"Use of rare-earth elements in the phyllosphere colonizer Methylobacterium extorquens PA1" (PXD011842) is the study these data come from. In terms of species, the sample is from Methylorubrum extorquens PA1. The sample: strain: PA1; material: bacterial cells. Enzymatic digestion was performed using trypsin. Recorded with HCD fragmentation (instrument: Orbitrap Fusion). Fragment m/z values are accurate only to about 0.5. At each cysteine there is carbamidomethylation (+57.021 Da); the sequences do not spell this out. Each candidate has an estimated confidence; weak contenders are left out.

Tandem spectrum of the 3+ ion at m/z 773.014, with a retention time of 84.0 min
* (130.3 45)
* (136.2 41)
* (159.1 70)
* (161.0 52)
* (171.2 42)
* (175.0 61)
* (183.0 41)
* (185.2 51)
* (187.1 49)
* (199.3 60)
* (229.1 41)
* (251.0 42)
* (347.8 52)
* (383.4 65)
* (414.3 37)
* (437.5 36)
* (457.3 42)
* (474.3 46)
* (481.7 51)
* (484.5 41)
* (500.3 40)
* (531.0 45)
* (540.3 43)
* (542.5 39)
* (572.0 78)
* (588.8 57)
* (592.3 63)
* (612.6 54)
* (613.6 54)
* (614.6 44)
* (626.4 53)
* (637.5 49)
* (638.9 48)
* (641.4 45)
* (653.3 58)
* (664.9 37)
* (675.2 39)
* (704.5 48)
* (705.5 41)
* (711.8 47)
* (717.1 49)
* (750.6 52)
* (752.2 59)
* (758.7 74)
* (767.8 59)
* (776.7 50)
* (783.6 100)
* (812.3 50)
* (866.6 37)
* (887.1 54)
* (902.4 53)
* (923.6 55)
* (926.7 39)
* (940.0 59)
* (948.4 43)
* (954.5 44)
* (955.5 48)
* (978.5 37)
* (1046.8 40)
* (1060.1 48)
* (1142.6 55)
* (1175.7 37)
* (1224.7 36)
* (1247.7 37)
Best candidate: HLAAFATAWTGDPTLDDDEEAA, probability 0.90
Modified residues: none
Formula: C101H145N25O38
Cleavages seen: 4 of 21
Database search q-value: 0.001
Species: Methylorubrum extorquens
Measured neutral mass: 2316.020 Da
Peak assignments: y(2) (161.0); y(9) (978.5); b(2) (251.0); b(5) (540.3); Imm-W (159.1)